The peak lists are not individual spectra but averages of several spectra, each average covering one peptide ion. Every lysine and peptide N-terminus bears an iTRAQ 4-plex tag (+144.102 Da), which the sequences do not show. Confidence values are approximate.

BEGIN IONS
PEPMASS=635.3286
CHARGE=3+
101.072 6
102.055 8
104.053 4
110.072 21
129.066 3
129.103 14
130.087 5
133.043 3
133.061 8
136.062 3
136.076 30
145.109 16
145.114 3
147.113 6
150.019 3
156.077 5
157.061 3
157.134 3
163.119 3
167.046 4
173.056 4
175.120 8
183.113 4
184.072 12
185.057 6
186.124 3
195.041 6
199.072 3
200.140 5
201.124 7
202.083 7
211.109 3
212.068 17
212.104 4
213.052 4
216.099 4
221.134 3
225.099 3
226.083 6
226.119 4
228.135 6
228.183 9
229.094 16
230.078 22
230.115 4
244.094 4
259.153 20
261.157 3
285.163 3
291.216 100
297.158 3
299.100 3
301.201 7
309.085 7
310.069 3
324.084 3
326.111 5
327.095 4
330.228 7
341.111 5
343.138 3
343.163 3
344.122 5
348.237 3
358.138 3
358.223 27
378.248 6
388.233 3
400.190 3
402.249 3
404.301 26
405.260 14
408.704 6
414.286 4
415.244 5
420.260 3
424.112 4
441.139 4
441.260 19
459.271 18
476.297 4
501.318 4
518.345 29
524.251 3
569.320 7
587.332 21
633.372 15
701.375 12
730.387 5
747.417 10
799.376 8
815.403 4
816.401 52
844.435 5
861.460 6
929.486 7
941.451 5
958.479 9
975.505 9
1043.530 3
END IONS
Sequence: NVTQNDLNNNDNIK
Conf.: 0.99
Modifications: only the fixed ones
Order not shown by the fragments: none
Peak labels:
101.072 → Imm-Q
145.109 → whole tag
183.113 → internal-VT-H2O
200.140 → internal-LN-CO
201.124 → internal-VT
202.083 → internal-ND-CO
212.104 → internal-TQ-H2O
228.135 → internal-LN
229.094 → internal-NN
230.078 → internal-ND
230.115 → internal-TQ
259.153 → b(1)
291.216 → y(1)
330.228 → a(2)
343.138 → internal-NNN
343.163 → internal-NDL
344.122 → internal-NND
358.138 → internal-QND
358.223 → b(2)
404.301 → y(2)
441.260 → b(3)-H2O
459.271 → b(3)
501.318 → y(3)-NH3
518.345 → y(3)
569.320 → b(4)-H2O
587.332 → b(4)
633.372 → y(4)
701.375 → b(5)
730.387 → y(5)-NH3
747.417 → y(5)
799.376 → b(6)-NH3
816.401 → b(6)
844.435 → y(6)-NH3
861.460 → y(6)
929.486 → b(7)
958.479 → y(7)-NH3
975.505 → y(7)
1043.530 → b(8)

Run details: This one is from Plasmodium falciparum. Fragmented by HCD.